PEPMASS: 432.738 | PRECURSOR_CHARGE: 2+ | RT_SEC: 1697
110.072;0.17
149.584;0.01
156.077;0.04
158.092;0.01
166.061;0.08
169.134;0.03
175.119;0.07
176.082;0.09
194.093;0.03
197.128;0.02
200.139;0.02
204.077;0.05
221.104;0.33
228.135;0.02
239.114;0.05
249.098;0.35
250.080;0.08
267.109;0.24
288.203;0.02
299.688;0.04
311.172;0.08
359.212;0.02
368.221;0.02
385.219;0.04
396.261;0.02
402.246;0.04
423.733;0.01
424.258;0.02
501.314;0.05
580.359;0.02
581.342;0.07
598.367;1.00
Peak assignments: y1 +R 175.119 | y2 +I 288.203 | y3 +N 402.246 | y4 +V 501.314 | y5 +P 598.367 | y5++ 299.688 | y6++ +H 368.221 | b2 +EH 267.109 | y1-NH3 158.092 | y3-NH3 385.219 | y5-NH3 581.342 | b2-H2O 249.098 | a2 239.114 | prec-H2O++ 423.733 | int PV-CO 169.134 | int PV 197.128 | int NI-CO 200.139 | int NI 228.135 | int PVN 311.172 | int PVNI 424.258 | immonium H 110.072
Candidates: {"EHPVNIR": "99%"}
Modified residues: none; Bonds covered: 6 of 6; From protein: Spore-coat protein, manganese catalase (cotCB, Q189E4); Protein positions: 9-15; Precursor neutral mass: 863.461 Da; Peptide ends: one end was not made by the enzyme

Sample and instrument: The sample originates from Clostridioides difficile 630. The sample: strain: 630; material: spores; extract: total spore proteins, urea 8 M. Peptides were produced with trypsin as the protease. The instrument in this experiment was Q Exactive HF; ions were fragmented by HCD.